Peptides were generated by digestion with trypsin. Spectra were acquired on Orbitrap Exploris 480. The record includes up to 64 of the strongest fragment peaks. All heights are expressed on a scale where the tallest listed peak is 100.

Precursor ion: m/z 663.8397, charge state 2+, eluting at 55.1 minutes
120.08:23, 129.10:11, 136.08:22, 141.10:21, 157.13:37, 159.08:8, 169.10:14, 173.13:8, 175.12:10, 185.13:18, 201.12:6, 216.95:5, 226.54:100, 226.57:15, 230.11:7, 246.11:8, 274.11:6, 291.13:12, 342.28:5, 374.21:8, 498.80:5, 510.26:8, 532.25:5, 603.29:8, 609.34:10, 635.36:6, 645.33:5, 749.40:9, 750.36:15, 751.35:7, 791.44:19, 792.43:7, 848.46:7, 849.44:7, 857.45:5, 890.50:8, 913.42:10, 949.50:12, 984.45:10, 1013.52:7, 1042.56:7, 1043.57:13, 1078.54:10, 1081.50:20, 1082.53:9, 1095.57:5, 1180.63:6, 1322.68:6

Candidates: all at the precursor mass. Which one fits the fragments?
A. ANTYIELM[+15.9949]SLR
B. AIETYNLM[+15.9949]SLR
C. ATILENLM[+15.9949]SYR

AIETYNLM[+15.9949]SLR (B). The counts of b and y ions that match are 2 for A, 5 for B and 1 for C.

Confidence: 0.99
Identified fragments:
ion	m/z
Imm-Y	136.08
a2	157.13
y1	175.12
b2	185.13
y5	635.36
y6	749.40
y7-CH4SO	848.46
y8	1013.52
Apparently also in the isolation window: TVTHAVVTVPAYFNDAQR (3+), giving b2 201.12, y5 603.29, b6 609.34, y6 750.36, y7 913.42